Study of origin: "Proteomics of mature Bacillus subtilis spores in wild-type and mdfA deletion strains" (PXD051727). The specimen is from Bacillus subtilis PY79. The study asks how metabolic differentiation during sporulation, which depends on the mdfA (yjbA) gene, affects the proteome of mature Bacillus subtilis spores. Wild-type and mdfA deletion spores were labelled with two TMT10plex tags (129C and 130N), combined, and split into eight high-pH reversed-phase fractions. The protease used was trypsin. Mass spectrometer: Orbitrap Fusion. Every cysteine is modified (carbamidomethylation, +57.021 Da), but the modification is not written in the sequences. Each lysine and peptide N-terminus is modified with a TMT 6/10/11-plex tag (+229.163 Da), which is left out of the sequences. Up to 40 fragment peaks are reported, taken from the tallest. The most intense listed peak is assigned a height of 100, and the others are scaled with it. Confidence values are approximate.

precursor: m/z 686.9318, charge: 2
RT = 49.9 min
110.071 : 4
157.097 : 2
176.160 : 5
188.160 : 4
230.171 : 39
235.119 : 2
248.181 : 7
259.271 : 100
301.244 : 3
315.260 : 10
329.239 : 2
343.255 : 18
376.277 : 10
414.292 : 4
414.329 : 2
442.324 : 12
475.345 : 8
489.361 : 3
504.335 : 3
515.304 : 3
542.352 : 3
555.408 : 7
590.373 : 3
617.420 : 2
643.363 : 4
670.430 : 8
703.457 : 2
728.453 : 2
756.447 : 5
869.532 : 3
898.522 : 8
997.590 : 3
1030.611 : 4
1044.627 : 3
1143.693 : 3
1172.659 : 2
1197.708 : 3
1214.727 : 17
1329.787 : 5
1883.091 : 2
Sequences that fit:
1. LAQQIDVK (confidence 0.99)
Formula: C56[13C]8H111N13[15N]2O17 | Cleavages seen: 7 of 7 | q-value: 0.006 | Observed mass: 1371.849 Da | Stretches of unproven order: none
Ion assignments:
ion	m/z
whole tag	230.171
a_1+	315.260
b_1+	343.255
y_1+	376.277
b_2+	414.292
y_2+	475.345
b_3+	542.352
y_3+	590.373
y_4+	703.457
b_6+	898.522
b_7+	997.590
y_7+	1030.611